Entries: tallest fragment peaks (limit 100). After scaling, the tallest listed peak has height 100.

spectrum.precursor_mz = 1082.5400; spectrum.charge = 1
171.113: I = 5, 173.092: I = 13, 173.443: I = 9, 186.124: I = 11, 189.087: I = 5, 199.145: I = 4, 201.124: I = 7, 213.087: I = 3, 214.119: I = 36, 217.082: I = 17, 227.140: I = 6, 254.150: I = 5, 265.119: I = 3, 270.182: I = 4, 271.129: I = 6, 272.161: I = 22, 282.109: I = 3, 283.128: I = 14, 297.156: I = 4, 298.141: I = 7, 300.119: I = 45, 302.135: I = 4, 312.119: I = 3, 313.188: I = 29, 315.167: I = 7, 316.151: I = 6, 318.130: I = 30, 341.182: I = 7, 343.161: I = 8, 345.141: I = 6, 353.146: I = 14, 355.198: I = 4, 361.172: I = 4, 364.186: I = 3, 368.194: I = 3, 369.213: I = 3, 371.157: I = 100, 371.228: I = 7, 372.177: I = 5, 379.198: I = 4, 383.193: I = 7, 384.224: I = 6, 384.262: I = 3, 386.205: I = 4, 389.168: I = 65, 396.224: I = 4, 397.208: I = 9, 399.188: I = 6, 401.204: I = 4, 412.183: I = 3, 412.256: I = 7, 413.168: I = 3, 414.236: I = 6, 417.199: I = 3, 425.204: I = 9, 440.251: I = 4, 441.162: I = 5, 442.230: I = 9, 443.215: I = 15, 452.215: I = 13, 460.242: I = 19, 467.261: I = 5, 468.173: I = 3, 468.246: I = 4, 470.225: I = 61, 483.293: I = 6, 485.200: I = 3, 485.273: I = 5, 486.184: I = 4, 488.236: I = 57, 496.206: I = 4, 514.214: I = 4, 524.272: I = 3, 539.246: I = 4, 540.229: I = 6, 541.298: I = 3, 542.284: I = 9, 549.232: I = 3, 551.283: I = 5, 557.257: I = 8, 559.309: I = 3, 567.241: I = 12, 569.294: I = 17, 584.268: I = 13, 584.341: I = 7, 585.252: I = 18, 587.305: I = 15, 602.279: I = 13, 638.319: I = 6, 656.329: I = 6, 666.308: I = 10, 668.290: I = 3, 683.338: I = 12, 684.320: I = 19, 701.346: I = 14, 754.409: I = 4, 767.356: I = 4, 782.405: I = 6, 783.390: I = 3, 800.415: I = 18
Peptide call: SETAVVNVTY, probability 99%
Mods: none
Monoisotopic mass: 1081.5292 Da
Precursor mass error: +3.3 ppm
Bonds covered: 7 of 9
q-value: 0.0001
Stretches of unproven order: S1-E2, T9-Y10
Ions assigned:
b4	389.168
b5-H2O	470.225
b5	488.236
b3	318.130
internal VVN	313.188
internal TAV	272.161
b7-NH3	684.320
a5	460.242
b8	800.415
b6-H2O	569.294
b2	217.082
b6	587.305
y2	283.128
b7	701.346
b7-H2O	683.338
internal TAVV	371.228
internal VVNV	412.256
internal NVT	315.167
internal AVVN	384.224
internal VNVT	414.236
b8-H2O	782.405
internal TAV-H2O	254.150
a2	189.087
internal ETA	302.135
internal NVT-H2O	297.156
a4	361.172
internal AVV	270.182
internal ETAV	401.204
b8-NH3	783.390
y3-H2O	364.186
y2-H2O	265.119
a6	559.309

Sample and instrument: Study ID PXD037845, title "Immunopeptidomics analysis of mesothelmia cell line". The origin of the sample is Homo sapiens. The peptides under study were measured in the absence of a protease digestion step. Acquisition instrument: Orbitrap Fusion.